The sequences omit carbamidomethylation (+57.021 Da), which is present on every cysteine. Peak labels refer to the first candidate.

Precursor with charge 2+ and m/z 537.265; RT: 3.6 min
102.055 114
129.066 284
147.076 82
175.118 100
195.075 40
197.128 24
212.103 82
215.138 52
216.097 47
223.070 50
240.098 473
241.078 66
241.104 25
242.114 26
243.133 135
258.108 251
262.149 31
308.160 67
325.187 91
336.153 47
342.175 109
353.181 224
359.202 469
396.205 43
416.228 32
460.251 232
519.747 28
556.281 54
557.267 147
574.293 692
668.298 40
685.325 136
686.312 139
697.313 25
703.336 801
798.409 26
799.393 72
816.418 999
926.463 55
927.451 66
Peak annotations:
y1 +R	175.118
y2 +S	262.149
y3 +P	359.202
y4 +T	460.251
y5 +N	574.293
y6 +E	703.336
y7 +L	816.418
b2 +EQ	258.108
y3-NH3	342.175
y5-H2O	556.281
y5-NH3	557.267
y6-H2O	685.325
y6-NH3	686.312
y7-H2O	798.409
y7-NH3	799.393
y8-H2O	926.463
y8-NH3	927.451
b2-H2O	240.098
b2-NH3	241.078
b3-H2O	353.181
b6-H2O	697.313
a1	102.055
int. LE-CO	215.138
int. NT	216.097
int. LE	243.133
Peptide: EQLENTPSR 0.99
Modified residues: none | Molecular formula: C43H72N14O18 | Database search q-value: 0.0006 | Order not fixed by the main ion series: E1-Q2

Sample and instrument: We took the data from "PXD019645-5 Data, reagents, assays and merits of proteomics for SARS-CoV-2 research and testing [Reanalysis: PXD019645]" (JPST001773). The proteins were cleaved with trypsin. Mass spectrometer used: Orbitrap Fusion Lumos.